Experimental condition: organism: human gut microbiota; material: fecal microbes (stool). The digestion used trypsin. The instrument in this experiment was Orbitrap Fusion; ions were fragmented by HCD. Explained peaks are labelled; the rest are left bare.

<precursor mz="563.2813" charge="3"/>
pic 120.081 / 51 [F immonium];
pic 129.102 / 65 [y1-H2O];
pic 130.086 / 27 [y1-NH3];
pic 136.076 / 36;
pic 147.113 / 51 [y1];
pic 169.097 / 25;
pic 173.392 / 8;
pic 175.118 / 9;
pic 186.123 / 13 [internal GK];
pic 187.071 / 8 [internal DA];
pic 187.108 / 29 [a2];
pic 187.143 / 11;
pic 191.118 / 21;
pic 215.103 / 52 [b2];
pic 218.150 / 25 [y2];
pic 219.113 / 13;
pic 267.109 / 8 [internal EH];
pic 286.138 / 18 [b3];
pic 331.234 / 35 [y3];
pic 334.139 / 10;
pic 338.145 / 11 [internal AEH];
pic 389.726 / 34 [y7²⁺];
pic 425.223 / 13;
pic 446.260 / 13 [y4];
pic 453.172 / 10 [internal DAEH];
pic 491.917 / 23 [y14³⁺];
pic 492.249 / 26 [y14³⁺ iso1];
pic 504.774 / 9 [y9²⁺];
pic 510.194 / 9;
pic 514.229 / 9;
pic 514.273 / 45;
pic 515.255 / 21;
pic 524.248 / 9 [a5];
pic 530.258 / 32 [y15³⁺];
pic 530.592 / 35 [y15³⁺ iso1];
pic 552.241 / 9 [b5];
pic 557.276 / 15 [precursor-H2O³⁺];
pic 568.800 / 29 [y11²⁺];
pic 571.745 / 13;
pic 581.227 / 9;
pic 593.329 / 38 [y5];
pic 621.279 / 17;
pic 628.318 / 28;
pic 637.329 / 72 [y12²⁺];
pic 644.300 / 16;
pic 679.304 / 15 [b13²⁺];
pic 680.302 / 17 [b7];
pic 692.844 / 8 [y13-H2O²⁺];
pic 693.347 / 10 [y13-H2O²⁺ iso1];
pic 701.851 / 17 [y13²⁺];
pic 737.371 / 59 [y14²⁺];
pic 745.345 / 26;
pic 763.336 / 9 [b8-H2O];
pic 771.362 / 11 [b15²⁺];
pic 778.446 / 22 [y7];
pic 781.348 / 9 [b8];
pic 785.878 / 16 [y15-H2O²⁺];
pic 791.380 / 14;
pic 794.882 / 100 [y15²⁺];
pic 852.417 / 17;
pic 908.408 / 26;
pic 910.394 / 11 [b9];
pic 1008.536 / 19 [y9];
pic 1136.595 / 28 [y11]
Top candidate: VDAEHGATEGKFDLAK [0.99]
Modified residues: none
Calculated mass: 1686.8213 Da
Error: +0.4 ppm
Backbone bonds with an ion: 13 of 15